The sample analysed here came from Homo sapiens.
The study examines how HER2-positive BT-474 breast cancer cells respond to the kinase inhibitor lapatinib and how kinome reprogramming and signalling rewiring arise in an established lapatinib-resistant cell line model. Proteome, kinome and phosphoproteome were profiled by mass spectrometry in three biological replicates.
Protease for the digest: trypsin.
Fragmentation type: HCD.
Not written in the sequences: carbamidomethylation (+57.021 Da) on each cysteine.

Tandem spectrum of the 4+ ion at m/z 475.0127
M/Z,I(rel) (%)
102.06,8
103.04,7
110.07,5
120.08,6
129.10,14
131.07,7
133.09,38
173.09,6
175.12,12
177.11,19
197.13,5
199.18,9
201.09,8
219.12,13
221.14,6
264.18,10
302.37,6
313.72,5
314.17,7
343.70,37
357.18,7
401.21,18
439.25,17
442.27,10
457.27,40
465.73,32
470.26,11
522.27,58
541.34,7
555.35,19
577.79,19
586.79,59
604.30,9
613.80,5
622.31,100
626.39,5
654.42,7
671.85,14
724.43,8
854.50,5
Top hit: IKEAIVAEIEDFHARR
Conf.: 99%
Modified residues: none
Formula: C84H137N25O25
Share of listed intensity explained: 67%
Protein match: Mitogen-activated protein kinase 7 (MAPK7, Q13164)
Position in protein: 377-392
Measured neutral mass: 1896.022 Da
Order taken from the database: I1-A4, F12-R15
Fragment ions: 102.06 is Imm-E; 110.07 is Imm-H; 120.08 is Imm-F; 173.09 is EA-CO internal; 175.12 is y1; 177.11 is b3-H2O²⁺; 201.09 is EA internal; 314.17 is EAI internal; 343.70 is y5²⁺; 401.21 is y6²⁺; 442.27 is b4; 465.73 is y7²⁺; 522.27 is y8²⁺; 555.35 is b5; 577.79 is y9-H2O²⁺; 586.79 is y9²⁺; 613.80 is y10-NH3²⁺; 622.31 is y10²⁺; 654.42 is b6; 671.85 is y11²⁺; 854.50 is b8